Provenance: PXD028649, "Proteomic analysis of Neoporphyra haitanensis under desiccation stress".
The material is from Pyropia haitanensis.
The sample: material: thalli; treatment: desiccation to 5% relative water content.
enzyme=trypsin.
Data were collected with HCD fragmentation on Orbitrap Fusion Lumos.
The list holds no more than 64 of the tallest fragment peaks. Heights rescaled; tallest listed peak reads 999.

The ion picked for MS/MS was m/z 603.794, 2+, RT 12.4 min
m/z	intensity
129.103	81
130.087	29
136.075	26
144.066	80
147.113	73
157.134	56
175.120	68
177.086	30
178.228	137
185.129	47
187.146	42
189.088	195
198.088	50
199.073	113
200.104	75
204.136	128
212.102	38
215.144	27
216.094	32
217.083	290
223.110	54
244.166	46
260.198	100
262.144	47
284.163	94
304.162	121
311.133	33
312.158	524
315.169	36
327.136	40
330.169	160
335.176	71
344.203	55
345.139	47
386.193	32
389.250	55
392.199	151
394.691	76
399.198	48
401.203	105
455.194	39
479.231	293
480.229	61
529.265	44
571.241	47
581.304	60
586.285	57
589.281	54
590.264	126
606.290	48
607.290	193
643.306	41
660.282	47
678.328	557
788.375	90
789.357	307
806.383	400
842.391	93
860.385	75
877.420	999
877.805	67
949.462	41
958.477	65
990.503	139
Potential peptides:
1. DTIAQAQSGMGK	0.99
Explained intensity: 74%; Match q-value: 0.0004; Observed mass: 1205.573 Da; Order not shown by the fragments: D1-T2
Fragment ions: y1 147.113, y2 204.136, y3 335.176, y4 392.199, y5 479.231, y6 607.290, y7 678.328, y8 806.383, y9 877.420, y10 990.503, b2 217.083, b3 330.169, b4 401.203, b5 529.265, y1-H2O 129.103, y1-NH3 130.087, y6-H2O 589.281, y6-NH3 590.264, y8-H2O 788.375, y8-NH3 789.357, y8-H2O 2+ 394.691, y9-NH3 860.385, b2-H2O 199.073, b3-H2O 312.158, a2 189.088, int(IA-CO) 157.134, int(IA) 185.129, int(AQ) 200.104, int(AQAQ) 399.198